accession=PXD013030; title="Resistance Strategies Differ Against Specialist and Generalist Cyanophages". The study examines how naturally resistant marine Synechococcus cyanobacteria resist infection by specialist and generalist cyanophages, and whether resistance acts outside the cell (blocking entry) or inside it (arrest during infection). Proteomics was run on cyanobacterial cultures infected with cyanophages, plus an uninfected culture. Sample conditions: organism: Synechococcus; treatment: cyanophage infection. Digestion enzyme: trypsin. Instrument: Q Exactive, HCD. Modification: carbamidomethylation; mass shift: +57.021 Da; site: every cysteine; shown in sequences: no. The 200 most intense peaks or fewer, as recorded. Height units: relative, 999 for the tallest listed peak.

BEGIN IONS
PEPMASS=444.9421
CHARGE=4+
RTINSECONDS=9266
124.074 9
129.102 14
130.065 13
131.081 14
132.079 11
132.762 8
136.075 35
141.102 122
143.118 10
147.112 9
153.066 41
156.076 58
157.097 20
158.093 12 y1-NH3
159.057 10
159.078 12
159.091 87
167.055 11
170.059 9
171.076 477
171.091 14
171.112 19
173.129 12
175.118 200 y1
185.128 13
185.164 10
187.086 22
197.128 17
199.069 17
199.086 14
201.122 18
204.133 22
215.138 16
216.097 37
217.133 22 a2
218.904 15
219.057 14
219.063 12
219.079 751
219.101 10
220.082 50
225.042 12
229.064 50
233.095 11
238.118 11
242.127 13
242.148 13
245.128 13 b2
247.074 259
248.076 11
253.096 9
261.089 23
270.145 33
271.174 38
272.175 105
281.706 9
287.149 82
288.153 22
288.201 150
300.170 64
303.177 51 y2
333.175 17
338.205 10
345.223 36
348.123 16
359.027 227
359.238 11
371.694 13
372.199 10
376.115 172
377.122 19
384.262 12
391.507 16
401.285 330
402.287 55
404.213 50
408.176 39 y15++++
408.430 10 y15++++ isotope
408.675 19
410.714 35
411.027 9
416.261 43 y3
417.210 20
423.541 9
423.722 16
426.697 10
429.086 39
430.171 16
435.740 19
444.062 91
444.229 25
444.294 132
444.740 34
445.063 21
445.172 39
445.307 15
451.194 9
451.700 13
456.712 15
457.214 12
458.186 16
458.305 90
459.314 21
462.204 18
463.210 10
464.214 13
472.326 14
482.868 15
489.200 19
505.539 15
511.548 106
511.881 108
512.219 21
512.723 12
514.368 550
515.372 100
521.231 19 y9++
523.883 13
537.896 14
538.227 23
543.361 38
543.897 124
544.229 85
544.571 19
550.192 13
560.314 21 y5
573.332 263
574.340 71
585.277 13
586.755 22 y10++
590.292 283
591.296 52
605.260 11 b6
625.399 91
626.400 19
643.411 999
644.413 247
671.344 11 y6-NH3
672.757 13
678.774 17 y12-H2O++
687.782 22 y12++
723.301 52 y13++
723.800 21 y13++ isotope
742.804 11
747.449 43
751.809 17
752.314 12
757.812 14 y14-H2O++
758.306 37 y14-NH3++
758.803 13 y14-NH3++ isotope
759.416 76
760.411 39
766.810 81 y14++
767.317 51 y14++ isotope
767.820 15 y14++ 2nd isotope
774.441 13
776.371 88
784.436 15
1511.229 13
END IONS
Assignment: FPSASDMESVQGSIQR and a calcium ion in place of two protons (+37.947 Da), position not fixed by the fragments (tentative)
Observed mass: 1775.739 Da